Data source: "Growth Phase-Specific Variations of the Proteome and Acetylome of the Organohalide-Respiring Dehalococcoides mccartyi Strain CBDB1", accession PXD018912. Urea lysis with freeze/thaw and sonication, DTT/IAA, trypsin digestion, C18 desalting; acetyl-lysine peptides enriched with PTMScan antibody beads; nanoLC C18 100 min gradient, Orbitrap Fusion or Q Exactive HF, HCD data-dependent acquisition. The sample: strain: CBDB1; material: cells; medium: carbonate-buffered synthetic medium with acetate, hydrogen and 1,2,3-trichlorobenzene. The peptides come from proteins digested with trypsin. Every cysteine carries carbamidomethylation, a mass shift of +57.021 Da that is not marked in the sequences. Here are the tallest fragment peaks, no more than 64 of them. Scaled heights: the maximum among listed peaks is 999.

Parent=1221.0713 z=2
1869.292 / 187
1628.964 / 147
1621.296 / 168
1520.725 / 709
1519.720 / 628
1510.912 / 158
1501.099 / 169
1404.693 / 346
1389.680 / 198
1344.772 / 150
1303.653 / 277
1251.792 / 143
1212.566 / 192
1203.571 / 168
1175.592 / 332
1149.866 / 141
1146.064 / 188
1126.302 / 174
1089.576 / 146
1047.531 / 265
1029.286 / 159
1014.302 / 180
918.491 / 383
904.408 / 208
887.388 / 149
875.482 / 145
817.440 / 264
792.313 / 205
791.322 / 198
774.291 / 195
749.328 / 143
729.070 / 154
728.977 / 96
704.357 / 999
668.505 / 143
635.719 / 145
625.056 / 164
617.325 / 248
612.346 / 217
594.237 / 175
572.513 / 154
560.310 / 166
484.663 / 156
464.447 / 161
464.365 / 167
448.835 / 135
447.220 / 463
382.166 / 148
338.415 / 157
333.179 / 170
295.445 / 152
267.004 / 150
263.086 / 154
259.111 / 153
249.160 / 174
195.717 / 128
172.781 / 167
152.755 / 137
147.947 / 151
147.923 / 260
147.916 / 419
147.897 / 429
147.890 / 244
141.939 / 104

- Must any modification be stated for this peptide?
  None.

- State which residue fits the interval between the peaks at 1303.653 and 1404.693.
  The interval measures 101.040 and matches threonine (T), residue mass 101.048.

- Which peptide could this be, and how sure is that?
  YIDDSNTIDTQQETISGLNADK [99%]

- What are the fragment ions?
  a2	249.160
y3	333.179
y4	447.220
y5	560.310
b5	594.237
y6	617.325
y7	704.357
b7-H2O	791.322
b7-NH3	792.313
y8	817.440
b8-H2O	904.408
y9	918.491
y10	1047.531
y11	1175.592
p-NH3²⁺	1212.566
y12	1303.653
y13	1404.693
y14	1519.720
y14 isotope	1520.725

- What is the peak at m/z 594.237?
  The annotation at m/z 594.237 is b5, which stands for the first 5 residues (YIDDS), charge 1+.

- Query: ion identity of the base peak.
  m/z 704.357 is due to y7, that is, the last 7 residues (SGLNADK), charge 1+.

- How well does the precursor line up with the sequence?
  The theoretical value, m/z 1221.0694, yields a relative error of +1.6 ppm.

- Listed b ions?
  b5.